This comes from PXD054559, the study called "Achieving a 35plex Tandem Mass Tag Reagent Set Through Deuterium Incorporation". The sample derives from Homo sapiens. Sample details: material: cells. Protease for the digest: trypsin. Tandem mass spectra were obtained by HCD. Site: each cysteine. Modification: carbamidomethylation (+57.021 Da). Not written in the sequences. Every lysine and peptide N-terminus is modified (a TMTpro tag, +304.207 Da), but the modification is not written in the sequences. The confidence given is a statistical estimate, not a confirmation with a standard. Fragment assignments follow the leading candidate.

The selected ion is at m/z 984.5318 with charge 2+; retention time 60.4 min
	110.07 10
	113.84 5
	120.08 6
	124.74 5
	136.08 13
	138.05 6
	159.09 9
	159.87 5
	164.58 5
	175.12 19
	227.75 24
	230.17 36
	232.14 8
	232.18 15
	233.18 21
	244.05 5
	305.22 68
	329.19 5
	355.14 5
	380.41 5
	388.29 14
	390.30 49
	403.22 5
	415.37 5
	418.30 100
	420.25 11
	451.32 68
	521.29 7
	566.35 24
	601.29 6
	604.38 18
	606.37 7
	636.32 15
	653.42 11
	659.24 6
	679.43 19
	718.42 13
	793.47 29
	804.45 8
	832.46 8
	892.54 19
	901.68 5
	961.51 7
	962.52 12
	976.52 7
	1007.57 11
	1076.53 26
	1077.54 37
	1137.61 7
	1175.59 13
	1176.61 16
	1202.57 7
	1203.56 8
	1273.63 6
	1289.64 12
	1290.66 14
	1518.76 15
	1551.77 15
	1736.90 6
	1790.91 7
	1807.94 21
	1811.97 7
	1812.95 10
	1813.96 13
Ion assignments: 451.32 -> y1 +K, 566.35 -> y2 +D, 679.43 -> y3 +L, 793.47 -> y4 +N, 892.54 -> y5 +V, 1007.57 -> y6 +D, 418.30 -> b1 +I, 604.38 -> b2 +W, 718.42 -> b3 +N, 832.46 -> b4 +N, 961.51 -> b5 +E, 1076.53 -> b6 +D, 1175.59 -> b7 +V, 1289.64 -> b8 +N, 390.30 -> a1, 159.09 -> immonium W, 305.22 -> tag ion, 1290.66 -> b8 M+1
Peptide matches:
1) IWNNEDVNLDK (probable)
Mods: only the fixed ones; Formula: C75[13C]14H140N18[15N]4O27; Calculated mass: 1967.0609 Da; Intensity explained: 51%; Bonds covered: 10 of 10